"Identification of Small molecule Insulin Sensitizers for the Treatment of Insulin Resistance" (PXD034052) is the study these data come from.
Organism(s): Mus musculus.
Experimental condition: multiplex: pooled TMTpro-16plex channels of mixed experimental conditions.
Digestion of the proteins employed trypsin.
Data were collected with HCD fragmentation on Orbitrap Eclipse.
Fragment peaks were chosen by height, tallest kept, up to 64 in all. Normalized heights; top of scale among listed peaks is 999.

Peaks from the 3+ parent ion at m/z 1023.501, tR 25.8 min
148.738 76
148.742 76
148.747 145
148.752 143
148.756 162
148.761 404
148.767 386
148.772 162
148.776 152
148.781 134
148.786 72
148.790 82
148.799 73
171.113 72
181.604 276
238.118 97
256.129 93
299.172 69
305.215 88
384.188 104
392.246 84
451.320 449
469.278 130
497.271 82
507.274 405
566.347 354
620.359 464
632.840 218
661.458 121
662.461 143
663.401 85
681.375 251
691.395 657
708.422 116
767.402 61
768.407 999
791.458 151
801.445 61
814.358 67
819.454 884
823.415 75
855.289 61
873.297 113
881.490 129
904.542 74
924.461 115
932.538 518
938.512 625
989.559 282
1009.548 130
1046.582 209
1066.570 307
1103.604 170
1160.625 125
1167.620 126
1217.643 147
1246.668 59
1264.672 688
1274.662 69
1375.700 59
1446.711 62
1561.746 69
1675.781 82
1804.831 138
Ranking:
1. [+304.2071]-SDLAQLGGGGGGGDDNEPTGAGISDDK[+304.2071]	99%
Modified residues: a TMTpro tag on the N-terminus and a TMTpro tag on K27; Elemental formula: C113[13C]14H204N32[15N]4O51; Intensity explained: 74%; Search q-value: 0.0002; Measured neutral mass: 3067.481 Da; Order not shown by the fragments: G13-D14
Labelled peaks: int LG 171.113; int PTG-H2O 238.118; int PTG 256.129; int QLG 299.172; cleaved tag 305.215; int PTGAG 384.188; b1 392.246; y1 451.320; int PTGAGI 497.271; b2 507.274; y2 566.347; b3 620.359; y10^2 632.840; a4 663.401; y3 681.375; b4 691.395; y4 768.407; a5 791.458; b5-H2O 801.445; b5 819.454; y5 881.490; a6 904.542; b6 932.538; y6 938.512; b7 989.559; y7 1009.548; b8 1046.582; y8 1066.570; b9 1103.604; b10 1160.625; y9 1167.620; b11 1217.643; y10-H2O 1246.668; y10 1264.672; b12 1274.662; y11-H2O 1375.700; b14 1446.711; b15 1561.746; b16 1675.781; b17 1804.831